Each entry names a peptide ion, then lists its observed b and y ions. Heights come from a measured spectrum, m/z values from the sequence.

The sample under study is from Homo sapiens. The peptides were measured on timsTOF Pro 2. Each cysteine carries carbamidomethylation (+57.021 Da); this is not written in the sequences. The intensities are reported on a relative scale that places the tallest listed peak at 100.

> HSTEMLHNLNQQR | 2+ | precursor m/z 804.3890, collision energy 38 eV
225.098 38 b2
326.146 75 b3
431.236 69 y3
455.188 71 b4
545.279 17 y4
586.229 69 b5
658.363 22 y5
699.313 57 b6
772.406 57 y6
836.372 34 b7
909.465 100 y7
950.415 37 b8
1022.549 40 y8
1153.589 15 y9
1282.632 32 y10

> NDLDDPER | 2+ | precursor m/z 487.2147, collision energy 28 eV
230.077 9 b2
304.162 14 y2
343.161 13 b3
401.214 100 y3
458.188 2 b4
516.241 62 y4
573.215 12 b5
631.268 96 y5
744.352 41 y6
859.379 29 y7

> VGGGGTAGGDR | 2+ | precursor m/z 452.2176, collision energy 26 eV
290.146 52 y2
475.226 100 y5
500.246 61 b7
576.274 29 y6
690.317 29 y8

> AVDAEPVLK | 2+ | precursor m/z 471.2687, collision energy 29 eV
260.197 26 y2
286.140 19 b3
357.177 23 b4
359.265 17 y3
456.318 69 y4
486.219 31 b5
585.361 36 y5
656.398 43 y6
771.425 100 y7
870.493 21 y8

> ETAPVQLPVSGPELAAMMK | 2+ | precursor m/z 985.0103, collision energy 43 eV
278.153 100 y2
302.135 61 b3
480.231 66 y4
498.256 34 b5
551.268 69 y5
626.314 66 b6
664.352 17 y6
739.398 98 b7
935.520 17 b9
1034.501 17 y10
1133.569 17 y11
1230.622 88 y12

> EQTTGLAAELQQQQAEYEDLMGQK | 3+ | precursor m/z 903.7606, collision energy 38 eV
258.108 55 b2
332.193 50 y3
359.156 49 b3
460.204 51 b4
463.233 31 y4
592.269 12 y10²⁺
630.309 79 b6
656.298 39 y11²⁺
691.344 100 y6
701.346 36 b7
772.384 23 b8
784.357 32 y13²⁺
820.387 32 y7
848.386 52 y14²⁺
901.426 21 b9
904.928 51 y15²⁺
969.449 28 y16²⁺
983.450 11 y8
1004.968 47 y17²⁺
1014.510 51 b10
1183.530 41 y10
1311.589 24 y11

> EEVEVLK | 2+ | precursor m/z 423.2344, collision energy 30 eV
259.092 22 b2
260.197 51 y2
358.161 23 b3
359.265 51 y3
487.203 20 b4
488.308 100 y4
587.376 51 y5
716.419 30 y6